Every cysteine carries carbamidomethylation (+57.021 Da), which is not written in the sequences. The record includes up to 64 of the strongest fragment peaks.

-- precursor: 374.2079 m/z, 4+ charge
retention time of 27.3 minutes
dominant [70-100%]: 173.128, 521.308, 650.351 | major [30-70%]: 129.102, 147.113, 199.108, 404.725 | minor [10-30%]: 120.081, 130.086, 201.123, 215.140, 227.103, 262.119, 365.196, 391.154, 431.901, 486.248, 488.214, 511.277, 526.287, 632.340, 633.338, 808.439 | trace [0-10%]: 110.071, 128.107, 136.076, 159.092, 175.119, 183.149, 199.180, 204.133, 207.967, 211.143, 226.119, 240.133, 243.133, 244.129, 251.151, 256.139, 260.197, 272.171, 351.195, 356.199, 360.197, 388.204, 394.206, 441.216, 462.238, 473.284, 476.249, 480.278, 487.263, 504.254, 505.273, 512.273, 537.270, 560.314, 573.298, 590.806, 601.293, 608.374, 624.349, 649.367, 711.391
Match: SILEKDPSIHQAR
Match probability: 0.99
Runners-up: nothing close
Mods: none; Monoisotopic mass: 1492.7998 Da; Explained intensity: 30%
Ions assigned:
173.128	a2
404.725	y7++
526.287	y9++
511.277	y4
808.439	y7
201.123	b2
431.901	y11+++
110.071	imm(H)
590.806	y10++
175.119	y1
462.238	y8++
256.139	y4++
356.199	y6++
711.391	y6
624.349	y5
351.195	y9+++
394.206	y10+++

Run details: Sample details: run type: standard. Fragmentation used: HCD. No biological sample was used; the peptides were synthesised.